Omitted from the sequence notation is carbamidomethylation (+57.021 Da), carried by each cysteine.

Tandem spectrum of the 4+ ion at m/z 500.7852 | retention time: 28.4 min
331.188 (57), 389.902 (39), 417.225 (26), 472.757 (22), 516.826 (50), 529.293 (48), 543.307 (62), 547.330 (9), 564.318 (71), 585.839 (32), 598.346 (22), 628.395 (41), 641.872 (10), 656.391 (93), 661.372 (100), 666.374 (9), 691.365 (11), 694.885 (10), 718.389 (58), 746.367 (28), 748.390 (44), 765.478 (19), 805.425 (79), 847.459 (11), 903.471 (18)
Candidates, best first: {"RKPPSKAPLGYSGPFELR": 0.90}
Chemical formula: C92H146N26O24; Theoretical neutral mass: 1999.1003 Da; Mass error: +5.7 ppm; Share of listed intensity explained: 46%; Cleavages seen: 6 of 17
Fragment assignments: 331.188 [y_5²⁺]; 516.826 [b_10²⁺]; 564.318 [y_4]; 641.872 [b_12²⁺]; 661.372 [y_5]; 718.389 [y_6]; 765.478 [b_7]; 805.425 [y_7]

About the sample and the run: The sample material stems from Arabidopsis thaliana. Experimental condition: strain: Col-0; time: 2.5 weeks growth; medium: soil, 16 hour photoperiod. Peptides were produced with trypsin as the protease. Note that the instrument was Q Exactive.